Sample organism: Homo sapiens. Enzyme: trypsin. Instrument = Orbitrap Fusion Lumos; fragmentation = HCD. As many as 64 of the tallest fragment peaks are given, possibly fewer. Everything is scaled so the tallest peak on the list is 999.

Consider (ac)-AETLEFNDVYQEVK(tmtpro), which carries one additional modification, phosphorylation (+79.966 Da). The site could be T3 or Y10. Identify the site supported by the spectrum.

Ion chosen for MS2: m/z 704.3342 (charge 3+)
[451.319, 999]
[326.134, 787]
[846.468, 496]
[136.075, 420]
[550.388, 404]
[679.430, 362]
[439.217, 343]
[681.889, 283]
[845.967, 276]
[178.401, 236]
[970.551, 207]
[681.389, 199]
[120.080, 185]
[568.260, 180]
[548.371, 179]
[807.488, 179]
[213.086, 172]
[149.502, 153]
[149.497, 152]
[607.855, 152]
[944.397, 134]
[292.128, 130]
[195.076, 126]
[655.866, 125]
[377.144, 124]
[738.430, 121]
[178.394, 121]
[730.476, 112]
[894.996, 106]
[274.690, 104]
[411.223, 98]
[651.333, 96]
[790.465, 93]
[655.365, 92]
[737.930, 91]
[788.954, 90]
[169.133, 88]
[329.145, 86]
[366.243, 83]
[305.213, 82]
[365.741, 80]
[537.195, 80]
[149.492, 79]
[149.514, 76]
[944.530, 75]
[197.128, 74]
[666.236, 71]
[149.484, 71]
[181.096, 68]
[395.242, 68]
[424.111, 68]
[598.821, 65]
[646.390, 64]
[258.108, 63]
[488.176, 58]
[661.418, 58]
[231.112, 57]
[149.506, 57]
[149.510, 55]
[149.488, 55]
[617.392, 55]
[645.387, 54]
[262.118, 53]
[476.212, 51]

The modification is placed on T3, which gives (ac)-AET(ph)LEFNDVYQEVK(tmtpro). The ions b4 at 537.195, b5 at 666.236 and y5 at 970.551 fit T3 and not Y10.

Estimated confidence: very high, 99%
Ions assigned: 451.319: y1; 550.388: y2; 679.430: y3; 807.488: y4; 970.551: y5; 424.111: b3; 537.195: b4; 666.236: b5; 661.418: y3-H2O; 790.465: y4-NH3; 395.242: y4-H2O²⁺; 326.134: b3-H3PO4; 439.217: b4-H3PO4; 568.260: b5-H3PO4; 944.397: b8-H3PO4; 258.108: int. QE; 262.118: int. FN; 292.128: int. YQ; 329.145: int. NDV; 377.144: int. FND; 476.212: int. FNDV; 120.080: imm(F); 136.075: imm(Y); 305.213: tag ion